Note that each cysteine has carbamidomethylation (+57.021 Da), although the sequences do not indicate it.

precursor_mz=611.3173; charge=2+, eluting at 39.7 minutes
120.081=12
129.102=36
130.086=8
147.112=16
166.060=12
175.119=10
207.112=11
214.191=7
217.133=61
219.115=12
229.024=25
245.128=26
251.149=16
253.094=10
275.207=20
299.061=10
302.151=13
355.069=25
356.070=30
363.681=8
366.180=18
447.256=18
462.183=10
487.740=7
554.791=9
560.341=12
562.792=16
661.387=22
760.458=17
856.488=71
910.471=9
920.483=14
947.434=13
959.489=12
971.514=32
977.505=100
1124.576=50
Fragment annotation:
y1 +K	147.11
y2 +K	275.21
y4 +GD	447.26
y5 +L	560.34
y6 +T	661.39
y7 +V	760.46
y8 +C	920.48
y9 +G	977.51
y10 +F	1124.58
y10²⁺	562.79
b2 +PF	245.13
b3 +G	302.15
b4 +C	462.18
b9	947.43
y1-H2O	129.10
y1-NH3	130.09
y9-H2O	959.49
a2	217.13
imm(F)	120.08
Top candidate: PFGCVTLGDKK
Chance of being right: 0.99
Mods: only the fixed ones
Molecular formula: C54H88N14O16S
Calculated monoisotopic mass: 1220.6223 Da
Matched intensity: 60%
Backbone bonds with an ion: 9 of 10
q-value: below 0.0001
Precursor neutral mass: 1220.620 Da
Residues whose order the peaks leave open: G8-D9

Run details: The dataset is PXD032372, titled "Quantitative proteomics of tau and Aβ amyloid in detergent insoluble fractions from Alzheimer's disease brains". In terms of species, the sample is from Homo sapiens. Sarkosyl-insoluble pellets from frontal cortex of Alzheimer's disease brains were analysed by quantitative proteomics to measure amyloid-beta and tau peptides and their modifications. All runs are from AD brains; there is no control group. Conditions of this sample: material: frontal cortex; clinical group: Alzheimer's disease. Proteins were proteolysed with trypsin. Mass spectrometer Orbitrap Eclipse, fragmentation HCD.